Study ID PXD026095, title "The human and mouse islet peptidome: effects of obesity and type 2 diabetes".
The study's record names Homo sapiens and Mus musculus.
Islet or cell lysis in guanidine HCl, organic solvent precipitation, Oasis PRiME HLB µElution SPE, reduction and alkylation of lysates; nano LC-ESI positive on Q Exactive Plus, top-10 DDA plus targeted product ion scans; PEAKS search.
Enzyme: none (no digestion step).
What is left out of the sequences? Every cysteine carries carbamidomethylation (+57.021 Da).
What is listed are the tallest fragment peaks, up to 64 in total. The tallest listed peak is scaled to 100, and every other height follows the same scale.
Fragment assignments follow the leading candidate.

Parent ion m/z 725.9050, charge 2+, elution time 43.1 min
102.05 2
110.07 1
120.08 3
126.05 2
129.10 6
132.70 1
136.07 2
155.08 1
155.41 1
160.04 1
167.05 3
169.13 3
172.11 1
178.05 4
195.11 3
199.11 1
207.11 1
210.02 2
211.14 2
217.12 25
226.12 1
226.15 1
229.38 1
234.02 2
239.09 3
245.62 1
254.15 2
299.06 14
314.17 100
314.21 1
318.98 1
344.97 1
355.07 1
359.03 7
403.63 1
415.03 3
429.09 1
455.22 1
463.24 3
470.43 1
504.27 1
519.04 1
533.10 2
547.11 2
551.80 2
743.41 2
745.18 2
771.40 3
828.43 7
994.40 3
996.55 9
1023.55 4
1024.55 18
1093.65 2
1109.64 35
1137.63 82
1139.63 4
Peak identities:
217.12: y2
314.17: y3
771.40: b7
828.43: b8
463.24: b9^2
1024.55: b10
1137.63: b11
102.05: y1-H2O
199.11: y2-H2O
504.27: b10-NH3^2
743.41: a7
996.55: a10
1109.64: a11
155.08: internal-GP
195.11: internal-PP
211.14: internal-LP
254.15: internal-GPV
Peptide call: VRSSNNLGPVLPPT
Match probability: 90%
Competing matches: none in contention
Mass error: +1.0 ppm
Intensity explained: 75%
Backbone bonds with an ion: 6 of 13
Protein: Islet amyloid polypeptide (Iapp, P12968)
Organism: Mus musculus
Precursor neutral mass: 1449.795 Da
Residues whose order the peaks leave open: V1-L7, P13-T14